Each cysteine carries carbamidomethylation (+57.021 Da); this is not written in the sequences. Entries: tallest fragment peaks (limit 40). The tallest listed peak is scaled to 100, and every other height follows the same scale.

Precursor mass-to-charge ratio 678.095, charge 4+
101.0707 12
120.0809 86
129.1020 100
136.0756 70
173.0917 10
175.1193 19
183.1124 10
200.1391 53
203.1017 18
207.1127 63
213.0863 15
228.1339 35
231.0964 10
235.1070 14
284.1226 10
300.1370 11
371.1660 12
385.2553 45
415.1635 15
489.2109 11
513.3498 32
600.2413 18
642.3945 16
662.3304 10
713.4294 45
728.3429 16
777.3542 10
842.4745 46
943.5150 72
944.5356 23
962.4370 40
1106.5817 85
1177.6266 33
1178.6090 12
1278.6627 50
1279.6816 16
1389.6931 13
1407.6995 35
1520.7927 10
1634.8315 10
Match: SFKPMADGQINIETAYTEAEKPLR [0.99]
Modified residues: none; Calculated monoisotopic mass: 2708.3480 Da; Matched intensity: 83%; Backbone bonds with an ion: 17 of 23; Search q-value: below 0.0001; From protein: Flagellar biosynthetic protein FliP (fliP, A0AA87NS80); Measured neutral mass: 2708.351 Da; Residues whose order the peaks leave open: S1-F2, K3-A6, G8-Q9, P22-L23
Explained peaks: 101.0707 Q immonium; 120.0809 F immonium; 136.0756 Y immonium; 173.0917 internal TA; 175.1193 y1+; 200.1391 internal IN-CO; 203.1017 internal ET-CO; 207.1127 a2+; 213.0863 internal ET-H2O; 228.1339 internal IN; 231.0964 internal ET; 235.1070 b2+; 300.1370 internal PMA; 385.2553 y3+; 415.1635 internal PMAD; 513.3498 y4+; 600.2413 internal PMADGQ; 642.3945 y5+; 662.3304 b6+; 713.4294 y6+; 777.3542 b7+; 842.4745 y7+; 943.5150 y8+; 962.4370 b9+; 1106.5817 y9+; 1177.6266 y10+; 1278.6627 y11+; 1389.6931 y12-H2O+; 1407.6995 y12+; 1520.7927 y13+; 1634.8315 y14+

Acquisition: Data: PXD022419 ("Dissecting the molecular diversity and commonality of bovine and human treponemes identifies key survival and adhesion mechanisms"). Experimental condition: material: cell pellet. Proteolysis: trypsin. The experiment used Q Exactive as its mass spectrometer.